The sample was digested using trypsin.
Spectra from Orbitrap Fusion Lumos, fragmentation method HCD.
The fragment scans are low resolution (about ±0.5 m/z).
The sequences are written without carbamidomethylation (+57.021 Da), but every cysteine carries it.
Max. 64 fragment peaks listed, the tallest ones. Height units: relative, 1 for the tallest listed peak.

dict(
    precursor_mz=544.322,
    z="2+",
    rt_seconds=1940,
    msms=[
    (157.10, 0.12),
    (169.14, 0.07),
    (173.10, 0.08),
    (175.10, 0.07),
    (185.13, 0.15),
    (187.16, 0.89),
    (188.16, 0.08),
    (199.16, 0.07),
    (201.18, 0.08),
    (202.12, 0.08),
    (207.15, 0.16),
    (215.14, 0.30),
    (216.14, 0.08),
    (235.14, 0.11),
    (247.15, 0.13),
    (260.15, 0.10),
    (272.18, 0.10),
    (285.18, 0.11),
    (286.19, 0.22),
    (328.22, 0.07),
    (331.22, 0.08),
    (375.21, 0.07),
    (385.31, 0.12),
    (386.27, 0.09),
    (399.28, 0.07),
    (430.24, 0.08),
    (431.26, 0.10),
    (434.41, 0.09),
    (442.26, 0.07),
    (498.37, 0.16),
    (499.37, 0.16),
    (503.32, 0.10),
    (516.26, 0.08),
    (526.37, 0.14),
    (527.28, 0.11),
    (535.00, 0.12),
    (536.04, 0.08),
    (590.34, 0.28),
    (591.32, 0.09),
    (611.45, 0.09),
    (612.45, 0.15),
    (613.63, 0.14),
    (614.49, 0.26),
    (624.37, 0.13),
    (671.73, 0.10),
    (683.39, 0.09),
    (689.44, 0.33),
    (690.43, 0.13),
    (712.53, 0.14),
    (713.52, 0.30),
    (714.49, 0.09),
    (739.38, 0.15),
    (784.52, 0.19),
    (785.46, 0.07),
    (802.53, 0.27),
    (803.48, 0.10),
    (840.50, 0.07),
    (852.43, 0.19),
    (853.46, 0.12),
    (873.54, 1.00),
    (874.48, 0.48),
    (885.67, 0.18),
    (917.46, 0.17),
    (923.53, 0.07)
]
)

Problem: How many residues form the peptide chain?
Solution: Its length is 10 residues.

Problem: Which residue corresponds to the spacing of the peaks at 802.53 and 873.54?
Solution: The gap comes to 71.01. The residue that fits is alanine (A), residue mass 71.04.

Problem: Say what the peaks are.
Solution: y2 +LK (260.15) | y3 +D (375.21) | y4 +Q (503.32) | y5 +S (590.34) | y6 +V (689.44) | y7 +L (802.53) | y8 +A (873.54) | b2 +TI (215.14) | b3 +A (286.19) | b4 +L (399.28) | b5 +V (498.37) | b7 +SQ (713.52) | y7-18 (784.52) | b9-18 (923.53) | a2 (187.16) | y5 iso1 (591.32) | y6 iso1 (690.43) | b7 iso1 (714.49) | y7 iso1 (803.48) | y8 iso1 (874.48)

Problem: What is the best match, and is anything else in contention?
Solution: TIALVSQDLK [very strong]

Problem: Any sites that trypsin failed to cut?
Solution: No site was missed.

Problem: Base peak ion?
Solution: m/z 873.54 is identified as y8, representing the last 8 residues (ALVSQDLK), charge 1+.

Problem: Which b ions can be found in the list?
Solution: b2, b3, b4, b5 and b7.

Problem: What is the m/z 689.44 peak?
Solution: The peak at m/z 689.44 is y6: the last 6 residues (VSQDLK), charge 1+.